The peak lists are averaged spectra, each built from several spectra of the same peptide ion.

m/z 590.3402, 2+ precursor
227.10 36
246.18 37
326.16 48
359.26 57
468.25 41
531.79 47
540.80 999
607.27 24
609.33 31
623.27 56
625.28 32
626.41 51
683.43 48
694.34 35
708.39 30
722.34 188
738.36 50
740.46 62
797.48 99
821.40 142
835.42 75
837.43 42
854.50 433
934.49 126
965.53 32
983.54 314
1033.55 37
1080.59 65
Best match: VPEGGGGPAVLVK [0.99]
Modifications: none; Chemical formula: C53H90N14O16; Intensity explained: 88%; Bonds covered: 11 of 12; Order not fixed by the main ion series: P8-A9
Fragment ions: y12²⁺ = 540.80 | y10 = 854.50 | y11 = 983.54 | b9 = 722.34 | b10 = 821.40 | b11 = 934.49 | y9 = 797.48 | y12 = 1080.59 | y8 = 740.46 | y3 = 359.26 | y6 = 626.41 | b3 = 326.16 | y7 = 683.43 | y12-H2O²⁺ = 531.79 | b12 = 1033.55 | y2 = 246.18 | internal PE = 227.10 | a9 = 694.34 | y11-H2O = 965.53

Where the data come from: The sample comes from Zea mays. Method used for fragmentation: CID.